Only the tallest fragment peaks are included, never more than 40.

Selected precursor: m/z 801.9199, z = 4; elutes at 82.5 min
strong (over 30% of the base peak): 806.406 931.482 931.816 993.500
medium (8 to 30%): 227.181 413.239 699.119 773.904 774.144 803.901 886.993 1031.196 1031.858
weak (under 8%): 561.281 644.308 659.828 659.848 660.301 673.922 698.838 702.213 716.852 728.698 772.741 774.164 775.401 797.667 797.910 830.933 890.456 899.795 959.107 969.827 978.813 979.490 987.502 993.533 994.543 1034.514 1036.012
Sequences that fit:
* LLADPSGTFGKETDLLLDDSLLFLFGNHR (confidence 0.90)
Share of listed intensity explained: 57% | Bonds covered: 8 of 28 | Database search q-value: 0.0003 | Source protein: Peroxiredoxin-5, mitochondrial (PRDX5, Q9BGI1) | Residues: 154-182 | Organism: Bos taurus | Precursor neutral mass: 3203.650 Da | Order not fixed by the main ion series: P5-D14, L17-D18, D19-L22, F23-R29
Assigned peaks: {"y7": 890.456, "y11²⁺": 659.848, "y13²⁺": 773.904, "y15²⁺": 886.993, "y25³⁺": 931.482, "y26³⁺": 969.827, "y27³⁺": 993.500, "y28³⁺": 1031.196, "b4": 413.239, "b14²⁺": 716.852, "b20-H2O²⁺": 1036.012, "prec-NH3⁴⁺": 797.667, "y25³⁺ isotope": 931.816}

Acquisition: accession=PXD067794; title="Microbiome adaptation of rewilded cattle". This sample is of Bos taurus origin. Experimental condition: material: feces; setting: rewilded free-ranging herd, forest and coastal foraging; extract: microbial cell protein, in-gel tryptic digest. Digested with trypsin. Acquisition was done on timsTOF Pro.